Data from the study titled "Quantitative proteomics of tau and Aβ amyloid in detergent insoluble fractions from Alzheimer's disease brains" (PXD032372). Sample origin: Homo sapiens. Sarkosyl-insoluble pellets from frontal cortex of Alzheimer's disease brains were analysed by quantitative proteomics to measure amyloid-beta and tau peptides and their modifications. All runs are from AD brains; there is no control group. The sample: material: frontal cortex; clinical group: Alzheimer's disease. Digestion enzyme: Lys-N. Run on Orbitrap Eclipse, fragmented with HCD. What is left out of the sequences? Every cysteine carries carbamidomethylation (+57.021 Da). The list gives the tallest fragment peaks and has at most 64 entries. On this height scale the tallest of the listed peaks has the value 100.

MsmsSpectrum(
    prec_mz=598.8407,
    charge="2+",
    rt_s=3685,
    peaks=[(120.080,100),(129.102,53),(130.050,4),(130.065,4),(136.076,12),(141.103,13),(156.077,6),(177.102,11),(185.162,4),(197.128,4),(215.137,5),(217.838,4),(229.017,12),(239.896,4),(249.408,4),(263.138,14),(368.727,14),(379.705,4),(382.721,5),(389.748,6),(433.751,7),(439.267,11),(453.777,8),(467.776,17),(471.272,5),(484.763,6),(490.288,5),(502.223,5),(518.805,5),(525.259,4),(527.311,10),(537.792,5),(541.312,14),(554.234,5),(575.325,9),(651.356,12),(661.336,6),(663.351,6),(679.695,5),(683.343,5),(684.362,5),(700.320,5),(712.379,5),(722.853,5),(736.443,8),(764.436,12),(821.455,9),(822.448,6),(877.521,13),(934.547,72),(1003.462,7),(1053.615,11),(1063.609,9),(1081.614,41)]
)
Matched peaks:
m/z 120.080: immonium F
m/z 263.138: y(2)
m/z 382.721: b(7)(2+)
m/z 439.267: b(8)(2+)
m/z 467.776: b(9)(2+)
m/z 541.312: b(10)(2+)
m/z 651.356: b(6)
m/z 736.443: a(7)
m/z 764.436: b(7)
m/z 877.521: b(8)
m/z 934.547: b(9)
m/z 1053.615: a(10)
m/z 1063.609: b(10)-18
m/z 1081.614: b(10)
Top hit: KLQHGSILGFP - 0.99
Mods: none | Calculated monoisotopic mass: 1195.6713 Da | Precursor error: -3.8 ppm | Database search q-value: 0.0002